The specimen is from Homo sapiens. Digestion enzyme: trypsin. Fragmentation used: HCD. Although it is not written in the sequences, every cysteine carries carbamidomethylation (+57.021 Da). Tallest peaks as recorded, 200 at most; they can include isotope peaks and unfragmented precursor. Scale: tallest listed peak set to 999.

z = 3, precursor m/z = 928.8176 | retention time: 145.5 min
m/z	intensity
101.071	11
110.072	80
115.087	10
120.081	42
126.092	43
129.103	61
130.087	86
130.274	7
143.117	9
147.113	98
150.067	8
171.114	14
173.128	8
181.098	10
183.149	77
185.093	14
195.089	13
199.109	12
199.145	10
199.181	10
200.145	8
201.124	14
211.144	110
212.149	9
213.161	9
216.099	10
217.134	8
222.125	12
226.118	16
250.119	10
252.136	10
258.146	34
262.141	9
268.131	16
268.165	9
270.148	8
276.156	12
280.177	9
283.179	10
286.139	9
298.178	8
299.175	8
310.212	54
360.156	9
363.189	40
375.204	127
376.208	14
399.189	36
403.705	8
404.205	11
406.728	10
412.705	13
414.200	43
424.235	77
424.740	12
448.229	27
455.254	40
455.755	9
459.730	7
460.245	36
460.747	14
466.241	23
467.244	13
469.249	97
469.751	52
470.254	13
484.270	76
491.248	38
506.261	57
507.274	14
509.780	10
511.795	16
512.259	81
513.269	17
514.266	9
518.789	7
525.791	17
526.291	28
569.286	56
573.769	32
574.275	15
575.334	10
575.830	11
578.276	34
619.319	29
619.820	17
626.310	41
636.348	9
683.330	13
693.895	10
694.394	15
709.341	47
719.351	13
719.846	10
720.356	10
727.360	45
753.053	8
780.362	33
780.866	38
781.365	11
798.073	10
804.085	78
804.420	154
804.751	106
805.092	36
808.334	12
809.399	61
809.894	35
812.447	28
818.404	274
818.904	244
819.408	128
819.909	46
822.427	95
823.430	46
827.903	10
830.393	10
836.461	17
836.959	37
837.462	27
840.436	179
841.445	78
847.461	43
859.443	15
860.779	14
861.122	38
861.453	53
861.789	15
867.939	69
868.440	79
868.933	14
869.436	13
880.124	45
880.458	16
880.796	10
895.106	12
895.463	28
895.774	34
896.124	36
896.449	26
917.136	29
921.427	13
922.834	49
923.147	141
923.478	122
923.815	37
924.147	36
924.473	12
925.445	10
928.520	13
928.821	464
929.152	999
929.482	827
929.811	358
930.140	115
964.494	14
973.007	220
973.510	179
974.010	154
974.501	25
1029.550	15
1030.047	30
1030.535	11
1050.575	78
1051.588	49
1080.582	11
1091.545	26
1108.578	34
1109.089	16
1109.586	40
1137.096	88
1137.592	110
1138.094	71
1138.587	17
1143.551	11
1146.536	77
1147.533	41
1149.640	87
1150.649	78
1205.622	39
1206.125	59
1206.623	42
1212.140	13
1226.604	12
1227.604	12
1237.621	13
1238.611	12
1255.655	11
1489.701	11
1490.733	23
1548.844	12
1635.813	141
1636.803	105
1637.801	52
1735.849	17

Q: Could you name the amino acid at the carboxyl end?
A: K = lysine.

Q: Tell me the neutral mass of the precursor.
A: Taking the proton mass 1.00728 off the m/z and then multiplying by 3 gives 2783.431 Da.

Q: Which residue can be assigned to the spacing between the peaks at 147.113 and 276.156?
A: The observed gap, 129.043, agrees with the residue mass of glutamate (E), 129.043.

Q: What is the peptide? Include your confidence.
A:
1. [+42.0106]-FGKHGGTIPIVPTAEFQDRISGASEK 99%

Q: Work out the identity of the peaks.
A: 147.113 y1; 276.156 y2; 363.189 y3; 491.248 y5; 578.276 y6; 847.461 y8; 424.235 y8^2+; 1237.621 y11; 619.319 y11^2+; 719.351 y13^2+; 1635.813 y15; 818.404 y15^2+; 867.939 y16^2+; 973.007 y18^2+; 1029.550 y19^2+; 1108.578 y21^2+; 1137.096 y22^2+; 1205.622 y23^2+; 804.085 y23^3+; 375.204 b3; 512.259 b4; 569.286 b5; 626.310 b6; 727.360 b7; 840.436 b8; 469.249 b9^2+; 1050.575 b10; 525.791 b10^2+; 1149.640 b11; 575.334 b11^2+; 129.103 y1-H2O; 130.087 y1-NH3; 258.146 y2-H2O; 809.399 y15-H2O^2+; 964.494 y18-NH3^2+; 709.341 b7-H2O; 822.427 b8-H2O; 460.245 b9-H2O^2+; 484.270 a4; 812.447 a8; 923.147 parent-NH3^3+; 928.821 parent^3+; 171.114 int(PT-CO); 173.128 int(IS-CO); 181.098 int(PT-H2O); 183.149 int(IP-CO); 195.089 int(HG); 199.109 int(PT); 201.124 int(IS); 211.144 int(IP); 213.161 int(IV); 216.099 int(GGT); 252.136 int(PTA-H2O); 270.148 int(PTA); 298.178 int(VPT); 310.212 int(PIV); 399.189 int(PTAE); 101.071 imm Q; 110.072 imm H; 120.081 imm F; 212.149 int(IP) M+1; 376.208 b3 M+1; 424.740 y8^2+ M+1; 460.747 b9-H2O^2+ M+1; 469.751 b9^2+ M+1; 470.254 b9^2+ M+2; 619.820 y11^2+ M+1; 719.846 y13^2+ M+1; 804.420 y23^3+ M+1; 804.751 y23^3+ M+2; 805.092 y23^3+ M+3; 809.894 y15-H2O^2+ M+1; 818.904 y15^2+ M+1; 819.408 y15^2+ M+2; 819.909 y15^2+ M+3; 823.430 b8-H2O M+1; 841.445 b8 M+1; 868.440 y16^2+ M+1; 923.478 parent-NH3^3+ M+1; 923.815 parent-NH3^3+ M+2; 924.147 parent-NH3^3+ M+3; 929.152 parent^3+ M+1; 929.482 parent^3+ M+2; 929.811 parent^3+ M+3; 973.510 y18^2+ M+1; 974.010 y18^2+ M+2; 1030.047 y19^2+ M+1; 1109.089 y21^2+ M+1; 1109.586 y21^2+ M+2; 1137.592 y22^2+ M+1; 1138.094 y22^2+ M+2; 1138.587 y22^2+ M+3; 1150.649 b11 M+1; 1206.125 y23^2+ M+1; 1206.623 y23^2+ M+2; 1636.803 y15 M+1; 1637.801 y15 M+2